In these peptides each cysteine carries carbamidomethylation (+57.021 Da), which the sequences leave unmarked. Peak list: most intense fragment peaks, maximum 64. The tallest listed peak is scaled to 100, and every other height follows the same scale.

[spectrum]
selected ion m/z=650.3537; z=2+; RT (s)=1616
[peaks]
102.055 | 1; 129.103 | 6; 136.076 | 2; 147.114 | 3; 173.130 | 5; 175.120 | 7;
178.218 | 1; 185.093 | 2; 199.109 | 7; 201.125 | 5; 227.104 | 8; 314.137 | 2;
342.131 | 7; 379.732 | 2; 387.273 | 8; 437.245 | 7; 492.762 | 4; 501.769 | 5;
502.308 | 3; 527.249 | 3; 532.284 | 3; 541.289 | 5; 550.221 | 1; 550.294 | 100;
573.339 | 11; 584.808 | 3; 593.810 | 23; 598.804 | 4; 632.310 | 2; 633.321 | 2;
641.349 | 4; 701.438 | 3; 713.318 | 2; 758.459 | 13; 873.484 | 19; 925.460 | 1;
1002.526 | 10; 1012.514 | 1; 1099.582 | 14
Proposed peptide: LSPEDGKADIVR
Posterior probability: 0.99
Modifications: none | Molecular formula: C55H94N16O20 | Calculated mass: 1298.6830 Da | Mass error: +7.5 ppm | Intensity explained: 89% | Backbone bonds with an ion: 9 of 11 | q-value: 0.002 | Observed mass: 1298.693 Da | Cleavage: one end was not made by the enzyme | Residues the ladder does not order: A8-D9, I10-V11
Peak identities: Imm-E = 102.055 | a2+ = 173.130 | y1+ = 175.120 | internal-SP = 185.093 | internal-PE-CO = 199.109 | b2+ = 201.125 | internal-PE = 227.104 | internal-SPE = 314.137 | internal-PED = 342.131 | y7++ = 379.732 | y3+ = 387.273 | y8++ = 437.245 | y9-H2O++ = 492.762 | y9++ = 501.769 | internal-PEDGK = 527.249 | y10-H2O++ = 541.289 | y10++ = 550.294 | y5+ = 573.339 | y11-H2O++ = 584.808 | y11++ = 593.810 | parent-H2O++ = 641.349 | y6+ = 701.438 | y7+ = 758.459 | y8+ = 873.484 | y9+ = 1002.526 | y10+ = 1099.582

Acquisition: For these measurements the instrument was Orbitrap Fusion ETD and fragmentation was done by HCD. Sample: chemically synthesised peptides.